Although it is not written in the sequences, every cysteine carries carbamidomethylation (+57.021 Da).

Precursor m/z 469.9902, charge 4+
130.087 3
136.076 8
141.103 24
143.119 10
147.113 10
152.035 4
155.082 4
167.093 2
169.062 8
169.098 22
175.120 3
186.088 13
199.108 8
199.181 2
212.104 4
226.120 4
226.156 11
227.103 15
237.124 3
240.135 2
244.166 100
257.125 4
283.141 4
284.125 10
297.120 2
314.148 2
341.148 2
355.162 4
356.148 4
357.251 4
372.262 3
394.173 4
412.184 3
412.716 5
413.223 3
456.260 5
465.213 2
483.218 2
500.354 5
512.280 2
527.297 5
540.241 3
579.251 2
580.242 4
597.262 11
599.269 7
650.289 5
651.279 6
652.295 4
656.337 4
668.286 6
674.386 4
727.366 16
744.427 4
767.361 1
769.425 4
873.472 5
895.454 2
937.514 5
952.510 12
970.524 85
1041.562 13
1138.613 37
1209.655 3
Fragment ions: 147.113 y1; 244.166 y2; 372.262 y3; 500.354 y4; 744.427 y6; 873.472 y7; 970.524 y8; 1041.562 y9; 1138.613 y10; 1209.655 y11; 186.088 b2; 257.125 b3; 314.148 b4; 540.241 b6; 597.262 b7; 130.087 y1-NH3; 226.156 y2-H2O; 952.510 y8-H2O; 512.280 y9-H2O++; 169.062 b2-NH3; 297.120 b4-NH3; 394.173 b5-NH3; 579.251 b7-H2O; 580.242 b7-NH3; 650.289 b8-H2O; 651.279 b8-NH3; 141.103 internal-AP-CO; 155.082 internal-GP; 169.098 internal-AP; 199.108 internal-PE-CO; 226.120 internal-AGP; 227.103 internal-PE; 240.135 internal-AAP; 284.125 internal-GPE; 341.148 internal-GPEG; 355.162 internal-AGPE; 356.148 internal-PEE; 599.269 internal-PEEDK; 727.366 internal-PEEDKK
Sequence: GQAGPEGAAPAPEEDKKPK (0.99)
Elemental formula: C80H129N23O29; Precursor error: -0.5 ppm; Backbone bonds with an ion: 15 of 18; Protein match: Hypoxia up-regulated protein 1 (Hyou1, Q9JKR6); Residues: 670-688

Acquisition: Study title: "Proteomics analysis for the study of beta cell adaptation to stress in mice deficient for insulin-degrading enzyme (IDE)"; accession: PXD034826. Sample species: Mus musculus. Sample details: strain: NOD; material: pancreatic islets. The peptides result from digestion with trypsin. Run on timsTOF. Peaks come from MaxQuant's processed lists, in which most multiply charged fragments are given as 1+.